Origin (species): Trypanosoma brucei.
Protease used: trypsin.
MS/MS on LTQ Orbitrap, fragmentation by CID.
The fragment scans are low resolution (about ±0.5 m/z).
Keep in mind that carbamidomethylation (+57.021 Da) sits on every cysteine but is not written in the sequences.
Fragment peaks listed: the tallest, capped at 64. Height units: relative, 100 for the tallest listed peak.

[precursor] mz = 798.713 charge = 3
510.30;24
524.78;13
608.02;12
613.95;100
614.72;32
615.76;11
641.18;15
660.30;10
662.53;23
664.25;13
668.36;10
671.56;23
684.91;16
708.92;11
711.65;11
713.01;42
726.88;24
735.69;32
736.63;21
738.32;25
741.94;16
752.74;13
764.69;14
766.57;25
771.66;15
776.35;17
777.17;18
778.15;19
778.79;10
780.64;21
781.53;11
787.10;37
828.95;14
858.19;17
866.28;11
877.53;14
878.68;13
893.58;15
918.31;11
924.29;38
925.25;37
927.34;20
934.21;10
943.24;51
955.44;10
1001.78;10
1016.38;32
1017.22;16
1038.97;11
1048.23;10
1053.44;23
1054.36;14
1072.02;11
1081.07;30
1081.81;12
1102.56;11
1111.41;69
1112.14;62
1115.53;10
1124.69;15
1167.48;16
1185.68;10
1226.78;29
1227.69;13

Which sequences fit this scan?
ATGAQIVHTM[+15.9949]SDLEGEEVFESK (confidence 99%)

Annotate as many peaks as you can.
1111.41 = y20²⁺, 943.24 = b18²⁺, 924.29 = y8, 1016.38 = b19²⁺, 735.69 = b14²⁺, 1081.07 = b20²⁺, 738.32 = y6, 510.30 = y4, 1053.44 = y9, 671.56 = b13²⁺, 684.91 = y12²⁺, 893.58 = b17²⁺, 1124.69 = b21²⁺, 641.18 = b7 or y11²⁺, 877.53 = y15²⁺, 1054.36 = y9 iso1, 828.95 = b16²⁺